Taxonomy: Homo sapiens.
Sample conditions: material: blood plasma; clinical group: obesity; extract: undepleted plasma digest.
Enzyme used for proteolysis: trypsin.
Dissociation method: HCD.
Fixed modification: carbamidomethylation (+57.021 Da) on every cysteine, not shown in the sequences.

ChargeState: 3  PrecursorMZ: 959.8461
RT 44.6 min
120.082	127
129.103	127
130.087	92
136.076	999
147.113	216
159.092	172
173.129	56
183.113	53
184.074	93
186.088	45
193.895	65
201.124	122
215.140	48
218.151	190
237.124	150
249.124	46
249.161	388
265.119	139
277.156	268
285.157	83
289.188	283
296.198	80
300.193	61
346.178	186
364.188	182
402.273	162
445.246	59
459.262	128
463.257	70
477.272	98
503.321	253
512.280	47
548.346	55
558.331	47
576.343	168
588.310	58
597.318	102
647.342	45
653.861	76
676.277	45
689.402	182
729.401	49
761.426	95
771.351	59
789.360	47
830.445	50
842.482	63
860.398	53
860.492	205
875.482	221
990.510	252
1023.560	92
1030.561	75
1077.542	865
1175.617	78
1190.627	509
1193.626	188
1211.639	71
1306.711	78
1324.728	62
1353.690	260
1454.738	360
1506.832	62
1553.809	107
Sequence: YLSLVGQVYSTLVTYISDWWTLAAK, near certain
Cleavages seen: 21 of 24
Protein: Apolipoprotein B-100 (APOB, P04114)
Protein positions: 2535-2559
Species: Homo sapiens
Annotation: {"129.103": "y1-H2O", "130.087": "y1-NH3", "136.076": "Y immonium", "147.113": "y1", "159.092": "W immonium", "186.088": "internal GQ", "201.124": "y2-NH3", "215.140": "internal TL", "218.151": "y2", "237.124": "internal TY-CO", "249.161": "a2", "265.119": "internal TY", "277.156": "b2", "285.157": "internal VGQ", "289.188": "y3", "300.193": "internal SLV", "346.178": "b3-H2O", "364.188": "b3", "402.273": "y4", "459.262": "b4-H2O", "477.272": "b4", "503.321": "y5", "548.346": "a5", "558.331": "b5-H2O", "576.343": "b5", "689.402": "y6", "761.426": "b7", "842.482": "b8-H2O", "860.492": "b8", "875.482": "y7", "990.510": "y8", "1023.560": "b9", "1077.542": "y9", "1190.627": "y10", "1193.626": "b11-H2O", "1211.639": "b11", "1306.711": "b12-H2O", "1324.728": "b12", "1353.690": "y11", "1454.738": "y12", "1506.832": "b14-H2O", "1553.809": "y13"}